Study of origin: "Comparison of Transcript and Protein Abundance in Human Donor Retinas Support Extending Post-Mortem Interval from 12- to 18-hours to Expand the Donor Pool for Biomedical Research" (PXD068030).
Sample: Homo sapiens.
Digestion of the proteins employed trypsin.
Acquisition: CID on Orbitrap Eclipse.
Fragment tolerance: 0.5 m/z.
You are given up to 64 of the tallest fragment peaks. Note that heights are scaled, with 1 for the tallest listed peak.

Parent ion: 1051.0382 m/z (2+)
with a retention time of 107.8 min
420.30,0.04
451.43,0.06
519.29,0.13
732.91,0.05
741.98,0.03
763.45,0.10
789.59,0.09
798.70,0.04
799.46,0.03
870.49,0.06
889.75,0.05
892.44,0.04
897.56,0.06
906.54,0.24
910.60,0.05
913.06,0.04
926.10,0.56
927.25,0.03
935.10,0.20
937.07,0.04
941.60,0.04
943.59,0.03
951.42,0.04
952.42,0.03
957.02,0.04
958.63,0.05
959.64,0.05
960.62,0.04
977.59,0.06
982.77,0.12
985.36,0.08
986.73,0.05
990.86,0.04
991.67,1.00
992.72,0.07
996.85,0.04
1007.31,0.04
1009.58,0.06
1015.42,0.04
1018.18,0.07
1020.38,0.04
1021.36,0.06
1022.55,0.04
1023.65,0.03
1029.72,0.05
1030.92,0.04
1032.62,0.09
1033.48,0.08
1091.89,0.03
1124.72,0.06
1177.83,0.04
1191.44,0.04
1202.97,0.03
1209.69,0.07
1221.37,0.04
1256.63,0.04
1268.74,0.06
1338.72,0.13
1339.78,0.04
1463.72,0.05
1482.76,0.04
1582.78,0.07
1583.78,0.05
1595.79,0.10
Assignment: [TMTpro]-DVPFFEGLEGSIDTGIT
Conf.: 90%
PTMs: a TMTpro tag on the N-terminus
Backbone bonds with an ion: 6 of 16
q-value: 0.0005
Species: Homo sapiens
Specificity: one end was not made by the enzyme
Order taken from the database: P3-F5, E6-L8, E9-S11, D13-T17
Ions assigned: y15 at 1582.78, b1 +[TMTpro]-D at 420.30, b2 +V at 519.29, b5 +PFF at 910.60, b8 +EGL at 1209.69, b11 +EGS at 1482.76, b12 +I at 1595.79, y8 or b4 at 763.45, b9 or y13 at 1338.72, y15 13C at 1583.78